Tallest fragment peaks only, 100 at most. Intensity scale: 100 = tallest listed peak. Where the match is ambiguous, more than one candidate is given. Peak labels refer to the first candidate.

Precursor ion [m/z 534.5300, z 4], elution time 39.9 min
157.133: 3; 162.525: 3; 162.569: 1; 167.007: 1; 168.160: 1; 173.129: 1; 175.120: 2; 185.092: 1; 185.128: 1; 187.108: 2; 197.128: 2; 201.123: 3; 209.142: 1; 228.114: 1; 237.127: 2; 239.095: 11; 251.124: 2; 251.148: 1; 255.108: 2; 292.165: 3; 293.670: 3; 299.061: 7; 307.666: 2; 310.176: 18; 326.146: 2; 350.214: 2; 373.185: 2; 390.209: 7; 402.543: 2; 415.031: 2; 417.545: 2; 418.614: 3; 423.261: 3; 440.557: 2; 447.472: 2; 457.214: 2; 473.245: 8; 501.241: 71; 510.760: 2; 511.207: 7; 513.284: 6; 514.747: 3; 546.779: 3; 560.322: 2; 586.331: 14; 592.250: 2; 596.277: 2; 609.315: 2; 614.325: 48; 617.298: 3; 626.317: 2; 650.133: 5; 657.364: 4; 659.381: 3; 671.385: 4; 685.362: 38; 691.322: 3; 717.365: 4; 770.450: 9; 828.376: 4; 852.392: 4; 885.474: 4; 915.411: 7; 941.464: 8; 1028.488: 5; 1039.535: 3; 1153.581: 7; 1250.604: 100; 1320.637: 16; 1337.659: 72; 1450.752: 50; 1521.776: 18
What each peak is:
310.176 y2 +YK
423.261 y3 +I
560.322 y4 +H
659.381 y5 +V
1039.535 y8 +NHE
1153.581 y9 +N
1250.604 y10 +P
417.545 y10+++
1337.659 y11 +S
1450.752 y12 +I
1521.776 y13 +A
373.185 b3 +DRT
501.241 b4 +Q
251.124 b4++
614.325 b5 +L
307.666 b5++
685.362 b6 +A
885.474 b8 +IS
609.315 b16+++
292.165 y2-H2O
617.298 y10-NH3++
1320.637 y11-NH3
717.365 y12-NH3++
255.108 b2-NH3
473.245 a4
586.331 a5
657.364 a6
157.133 internal LA-CO
173.129 internal IS-CO
185.092 internal SP
185.128 internal LA
201.123 internal IS
251.148 internal HI
326.146 internal PNN
513.284 internal VHIY
592.250 internal PNNHE
First choice: DRTQLAISPNNHEVHIYK, tentative / DRTQIAISPNNHEVHIYK, tentative

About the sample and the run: Derived from Carassius carassius. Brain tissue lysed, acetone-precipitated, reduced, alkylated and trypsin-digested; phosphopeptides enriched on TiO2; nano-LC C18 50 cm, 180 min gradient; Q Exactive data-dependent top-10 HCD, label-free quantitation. Conditions of this sample: material: brain; extract: phosphopeptides (TiO2 enrichment). The peptides come from proteins digested with trypsin. The measurements were made on Q Exactive.